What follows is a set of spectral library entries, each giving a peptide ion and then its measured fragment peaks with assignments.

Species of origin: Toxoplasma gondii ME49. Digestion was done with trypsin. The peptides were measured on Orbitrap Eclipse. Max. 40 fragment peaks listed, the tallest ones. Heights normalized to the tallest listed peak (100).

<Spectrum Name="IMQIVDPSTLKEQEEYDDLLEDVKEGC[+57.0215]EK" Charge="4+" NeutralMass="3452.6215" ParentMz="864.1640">
<Mz>129.102 169.134 197.129 214.155 217.137 242.150 245.132 260.107 373.191 438.236 486.275 493.210 603.788 622.252 660.331 718.322 750.346 750.868 798.630 798.881 849.414 913.439 918.762 957.104 964.442 990.126 1027.822 1064.836 1075.478 1093.484 1114.490 1178.530 1206.567 1290.594 1319.648 1320.619 1377.638 1435.150 1435.646 1549.706</Mz>
<int>10 35 9 21 51 13 18 24 60 11 9 16 11 20 10 18 26 11 11 23 23 11 100 26 30 31 19 22 9 48 15 17 32 10 9 10 32 10 24 9</int>
<label>"y1-H2O" "" "" "internal QI-CO" "a2" "internal QI" "b2" "internal MQ" "b3" "" "b4" "y4" "y10 2+" "y5" "y11 2+" "" "y6" "" "" "" "y7" "" "y23 3+" "y24 3+" "y8" "y25 3+" "y26 3+" "" "y9-H2O" "y9" "y18 2+" "y19 2+" "y10" "" "y11" "" "y23 2+" "y24 2+" "y24 2+ isotope" "y13"</label>
</Spectrum>
How sure: 99%

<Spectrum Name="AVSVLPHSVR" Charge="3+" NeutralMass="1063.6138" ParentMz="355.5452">
<Mz>84.044 84.081 86.096 102.055 110.071 115.087 120.081 129.102 136.075 143.118 147.113 158.092 159.113 166.061 171.113 175.119 181.097 183.149 187.108 197.128 199.108 207.112 209.092 225.099 232.141 235.119 240.639 249.643 262.152 289.163 298.170 361.220 466.242 467.245 481.254 496.254 498.279 578.308 595.332 708.417</Mz>
<int>13 15 62 7 22 5 22 9 9 79 4 9 74 7 14 33 4 5 41 7 6 7 4 4 6 24 5 29 6 5 36 23 4 11 6 9 30 9 100 18</int>
<label>"" "" "imm. L/I" "" "imm. H" "" "" "" "" "a2" "" "y1-NH3" "internal VS-CO" "" "b2" "y1" "" "" "internal VS" "" "" "" "" "internal HS" "" "internal PH" "y4-H2O 2+" "y4 2+" "" "y5-H2O 2+" "y5 2+" "y3" "" "" "y4-NH3" "" "y4" "y5-NH3" "y5" "y6"</label>
</Spectrum>
How sure: 99%